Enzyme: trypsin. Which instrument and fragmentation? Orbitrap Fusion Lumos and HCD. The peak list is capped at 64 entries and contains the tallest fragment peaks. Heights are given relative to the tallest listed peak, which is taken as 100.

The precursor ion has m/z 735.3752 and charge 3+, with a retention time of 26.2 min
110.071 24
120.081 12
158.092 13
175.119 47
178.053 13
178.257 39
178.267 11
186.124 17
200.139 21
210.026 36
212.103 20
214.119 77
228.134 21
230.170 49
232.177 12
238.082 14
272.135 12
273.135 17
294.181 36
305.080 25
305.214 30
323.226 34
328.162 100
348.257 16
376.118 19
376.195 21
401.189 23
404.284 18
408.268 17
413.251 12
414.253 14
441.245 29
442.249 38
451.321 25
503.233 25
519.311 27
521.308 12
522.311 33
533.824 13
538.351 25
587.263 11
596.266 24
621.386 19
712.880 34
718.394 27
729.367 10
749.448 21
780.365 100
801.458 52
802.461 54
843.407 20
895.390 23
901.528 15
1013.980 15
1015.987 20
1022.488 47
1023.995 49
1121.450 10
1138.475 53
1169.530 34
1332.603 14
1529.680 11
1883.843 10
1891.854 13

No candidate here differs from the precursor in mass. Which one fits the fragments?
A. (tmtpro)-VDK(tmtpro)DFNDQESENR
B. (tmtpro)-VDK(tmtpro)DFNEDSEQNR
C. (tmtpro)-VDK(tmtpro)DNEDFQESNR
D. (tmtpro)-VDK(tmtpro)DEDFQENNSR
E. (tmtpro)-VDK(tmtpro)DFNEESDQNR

Choose C, (tmtpro)-VDK(tmtpro)DNEDFQESNR. b and y ions matched to peaks: 6 for A, 6 for B, 10 for C, 7 for D and 6 for E.

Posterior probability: 99%
Matched peaks:
imm F 120.081
y1-NH3 158.092
y1 175.119
y2-NH3 272.135
whole tag 305.214
y3 376.195
b1 404.284
b2 519.311
b4++ 533.824
b7++ 712.880
prec-H2O+++ 729.367
y6 780.365
y11++ 843.407
y7 895.390
y9-NH3 1121.450
y9 1138.475